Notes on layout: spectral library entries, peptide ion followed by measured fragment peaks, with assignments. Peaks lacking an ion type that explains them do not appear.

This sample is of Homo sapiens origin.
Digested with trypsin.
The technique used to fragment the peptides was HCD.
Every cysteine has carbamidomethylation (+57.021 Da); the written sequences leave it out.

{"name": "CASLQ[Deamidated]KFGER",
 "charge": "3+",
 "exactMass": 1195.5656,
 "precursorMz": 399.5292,
 "mz": [102.055, 112.087, 120.081, 133.043, 141.066, 157.108, 158.092, 159.076, 173.129, 175.119, 201.123, 204.080, 215.139, 232.075, 243.134, 301.097, 304.162, 318.677, 319.107, 361.183, 374.193, 383.197, 439.741, 483.257, 508.252, 518.774, 636.346, 747.377, 765.388],
 "rel": [162, 224, 899, 541, 156, 98, 164, 131, 632, 932, 263, 590, 70, 192, 72, 180, 75, 88, 166, 665, 259, 65, 124, 199, 1000, 97, 481, 74, 398],
 "assignment": ["Imm-E", "Imm-R-NH3", "Imm-F", "a1", "int. AS-H2O", "y1-H2O", "y1-NH3", "int. AS", "int. SL-CO", "y1", "int. SL", "a2", "int. LQ[Deamidated]-CO", "b2", "int. LQ[Deamidated]", "b3-H2O", "y2", "y5^2", "b3", "y3", "y6-H2O^2", "y6^2", "y7^2", "y8^2", "y4", "y9^2", "y5", "y6-H2O", "y6"]}
Conf.: firm, 99%

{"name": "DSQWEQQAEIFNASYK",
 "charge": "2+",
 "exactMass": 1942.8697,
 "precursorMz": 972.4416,
 "mz": [101.072, 102.055, 120.081, 129.102, 130.086, 136.076, 147.113, 159.092, 185.056, 201.087, 203.066, 216.099, 233.165, 240.098, 257.125, 258.109, 261.160, 262.118, 298.119, 310.177, 311.135, 313.115, 316.129, 329.146, 331.124, 397.208, 402.178, 444.190, 468.245, 517.202, 565.260, 582.290, 729.357, 842.443, 1042.524, 1153.561, 1170.585, 1281.607, 1298.629, 1427.669],
 "rel": [1000, 89, 320, 315, 171, 237, 262, 289, 159, 130, 134, 148, 142, 234, 90, 91, 76, 121, 123, 234, 112, 478, 230, 77, 376, 441, 79, 132, 274, 300, 86, 391, 553, 255, 316, 117, 120, 174, 131, 86],
 "assignment": ["Imm-Q", "Imm-E", "Imm-F", "y1-H2O", "y1-NH3", "Imm-Y", "y1", "Imm-W", "b2-H2O", "int. AE", "b2", "int. SQ", "int. IF-CO", "int. EQ-H2O", "int. QQ", "int. EQ", "int. IF", "int. FN", "int. WE-H2O", "y2", "int. QAE-H2O", "b3-H2O", "int. WE", "int. QAE", "b3", "y3", "int. SQW", "int. QWE", "y4", "b4", "y5-NH3", "y5", "y6", "y7", "y9", "y10-NH3", "y10", "y11-NH3", "y11", "y12"]}
Conf.: firm, 99%